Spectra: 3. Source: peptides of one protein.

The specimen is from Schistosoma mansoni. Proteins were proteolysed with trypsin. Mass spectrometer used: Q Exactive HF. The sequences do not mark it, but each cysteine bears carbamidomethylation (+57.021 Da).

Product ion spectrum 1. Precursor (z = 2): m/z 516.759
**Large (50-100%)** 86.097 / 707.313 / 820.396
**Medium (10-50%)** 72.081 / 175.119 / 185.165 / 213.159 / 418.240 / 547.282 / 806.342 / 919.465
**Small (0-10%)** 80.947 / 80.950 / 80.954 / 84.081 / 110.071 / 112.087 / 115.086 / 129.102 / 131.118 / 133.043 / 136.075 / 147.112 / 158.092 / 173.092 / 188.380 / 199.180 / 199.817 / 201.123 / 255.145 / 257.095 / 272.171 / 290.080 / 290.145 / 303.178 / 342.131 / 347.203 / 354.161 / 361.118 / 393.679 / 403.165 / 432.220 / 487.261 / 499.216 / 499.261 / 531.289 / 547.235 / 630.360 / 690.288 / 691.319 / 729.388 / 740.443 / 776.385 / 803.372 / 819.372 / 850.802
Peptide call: LLDCVEQR
Certainty: 0.99
Marked peaks: y1 +R at 175.119, y2 +Q at 303.178, y3 +E at 432.220, y4 +V at 531.289, y5 +C at 691.319, y6 +D at 806.342, y1-17 at 158.092, a2 at 199.180, V immonium at 72.081, L/I immonium at 86.097, R-17 immonium at 112.087, C(cam) immonium at 133.043
Probable co-eluting peptide: IVLCEATAR/2 at m/z 516.78, with b2 at 213.159, y3 at 347.203, y4 at 418.240, y5 at 547.282, y6 at 707.313, y7 at 820.396, y8 at 919.465

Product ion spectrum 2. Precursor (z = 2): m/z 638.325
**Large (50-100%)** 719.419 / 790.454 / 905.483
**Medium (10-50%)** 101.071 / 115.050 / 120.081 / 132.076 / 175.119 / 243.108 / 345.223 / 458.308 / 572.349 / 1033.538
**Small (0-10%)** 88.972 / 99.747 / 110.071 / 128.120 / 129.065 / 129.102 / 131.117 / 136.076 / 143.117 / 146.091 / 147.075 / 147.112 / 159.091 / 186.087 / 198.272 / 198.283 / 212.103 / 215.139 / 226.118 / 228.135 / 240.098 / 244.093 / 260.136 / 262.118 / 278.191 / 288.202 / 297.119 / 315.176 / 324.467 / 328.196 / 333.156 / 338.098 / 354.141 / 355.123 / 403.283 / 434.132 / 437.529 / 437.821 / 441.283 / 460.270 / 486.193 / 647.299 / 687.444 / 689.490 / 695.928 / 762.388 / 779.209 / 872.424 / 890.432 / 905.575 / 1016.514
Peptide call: GGQQDAFNLGIR
Certainty: 0.99
Marked peaks: y1 +R at 175.119, y2 +I at 288.202, y3 +G at 345.223, y4 +L at 458.308, y5 +N at 572.349, y6 +F at 719.419, y7 +A at 790.454, y8 +D at 905.483, y9 +Q at 1033.538, b2 +GG at 115.050, b3 +Q at 243.108, b5 +QD at 486.193, y3-17 at 328.196, y4-17 at 441.283, y9-17 at 1016.514, b4-17 at 354.141, int. GQ at 186.087, int. NL at 228.135, int. QD at 244.093, int. FN at 262.118, int. AFN at 333.156, Q immonium at 101.071, F immonium at 120.081

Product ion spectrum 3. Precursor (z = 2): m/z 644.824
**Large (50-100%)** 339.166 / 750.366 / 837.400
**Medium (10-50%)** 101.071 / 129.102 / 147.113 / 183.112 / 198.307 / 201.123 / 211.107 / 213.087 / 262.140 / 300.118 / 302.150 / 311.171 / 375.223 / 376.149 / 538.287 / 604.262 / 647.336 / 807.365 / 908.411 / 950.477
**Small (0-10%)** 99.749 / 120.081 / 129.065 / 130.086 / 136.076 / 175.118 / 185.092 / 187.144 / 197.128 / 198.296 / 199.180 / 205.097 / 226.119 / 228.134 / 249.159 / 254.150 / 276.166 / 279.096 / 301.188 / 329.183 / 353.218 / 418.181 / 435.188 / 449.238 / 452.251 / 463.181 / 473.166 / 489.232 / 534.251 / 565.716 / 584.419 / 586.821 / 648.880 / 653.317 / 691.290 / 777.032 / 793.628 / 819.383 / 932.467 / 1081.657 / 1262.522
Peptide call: [-17.0265]-QVQLSPDYLDK
Certainty: 0.99
Marked peaks: y1 +K at 147.113, y2 +D at 262.140, y3 +L at 375.223, y4 +Y at 538.287, y5 +D at 653.317, y6 +P at 750.366, y7 +S at 837.400, y8 +L at 950.477, b2 +[-17.0265]-QV at 211.107, b3 +Q at 339.166, b4 +L at 452.251, y1-18 at 129.102, y1-17 at 130.086, y7-18 at 819.383, y8-18 at 932.467, a2 at 183.112, a3 at 311.171, int. SP at 185.092, int. LS at 201.123, int. PD at 213.087, int. VQ at 228.134, int. DY at 279.096, int. SPD at 300.118, int. QLS at 329.183, int. PDY at 376.149, int. SPDY at 463.181, int. PDYL at 489.232, int. PDYLD at 604.262, Q immonium at 101.071, Y immonium at 136.076

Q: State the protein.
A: 2-phosphoxylose phosphatase 1 (A0A3Q0KN94).

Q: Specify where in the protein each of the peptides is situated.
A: QVQLSPDYLDK (60-70), GGQQDAFNLGIR (86-97), LLDCVEQR (205-212).

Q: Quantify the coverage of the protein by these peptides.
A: The covered part amounts to 31 of 423 residues (7%).